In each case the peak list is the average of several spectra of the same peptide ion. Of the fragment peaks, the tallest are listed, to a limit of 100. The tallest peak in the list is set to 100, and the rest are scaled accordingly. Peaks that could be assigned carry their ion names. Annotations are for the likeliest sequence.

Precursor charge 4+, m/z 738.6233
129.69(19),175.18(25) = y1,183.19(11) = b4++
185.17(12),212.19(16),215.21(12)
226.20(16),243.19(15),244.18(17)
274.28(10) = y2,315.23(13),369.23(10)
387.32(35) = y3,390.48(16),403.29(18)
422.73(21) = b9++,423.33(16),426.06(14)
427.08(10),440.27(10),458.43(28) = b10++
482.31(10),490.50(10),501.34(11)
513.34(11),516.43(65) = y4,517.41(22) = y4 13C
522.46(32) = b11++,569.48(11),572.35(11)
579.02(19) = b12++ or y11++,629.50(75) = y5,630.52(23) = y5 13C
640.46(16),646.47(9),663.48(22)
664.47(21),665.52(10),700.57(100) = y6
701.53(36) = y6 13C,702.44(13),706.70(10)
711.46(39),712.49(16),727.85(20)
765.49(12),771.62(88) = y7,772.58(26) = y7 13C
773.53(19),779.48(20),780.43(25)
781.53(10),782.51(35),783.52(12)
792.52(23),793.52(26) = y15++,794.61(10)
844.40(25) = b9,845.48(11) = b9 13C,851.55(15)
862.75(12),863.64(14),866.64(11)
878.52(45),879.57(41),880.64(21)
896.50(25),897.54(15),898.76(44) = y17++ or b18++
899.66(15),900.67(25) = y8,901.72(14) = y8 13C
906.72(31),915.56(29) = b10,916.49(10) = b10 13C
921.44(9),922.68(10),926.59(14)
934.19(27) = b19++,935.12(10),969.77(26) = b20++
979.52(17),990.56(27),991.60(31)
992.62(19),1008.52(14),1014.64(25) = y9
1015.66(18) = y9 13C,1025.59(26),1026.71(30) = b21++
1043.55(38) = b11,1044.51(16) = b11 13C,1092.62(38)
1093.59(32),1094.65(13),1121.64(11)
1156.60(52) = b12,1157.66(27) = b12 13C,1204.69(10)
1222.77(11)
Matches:
1) GVHAM(+15.99)GGM(+15.99)AAQIPIKDDAAANEAALELVR, 0.99
PTMs: oxidation on M5 and oxidation on M8; Monoisotopic mass: 2950.4641 Da; Intensity explained: 48%; Backbone bonds with an ion: 16 of 28; Protein match: Malate synthase, glyoxysomal (LIP, P49081); Position in protein: 333-361; Species: Zea mays; Order not fixed by the main ion series: G1-A4, M5-A9, P13-I14, K15-A19

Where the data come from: Source organism: Zea mays. Fragment ions were generated by HCD. Fragment m/z values are accurate only to about 0.5.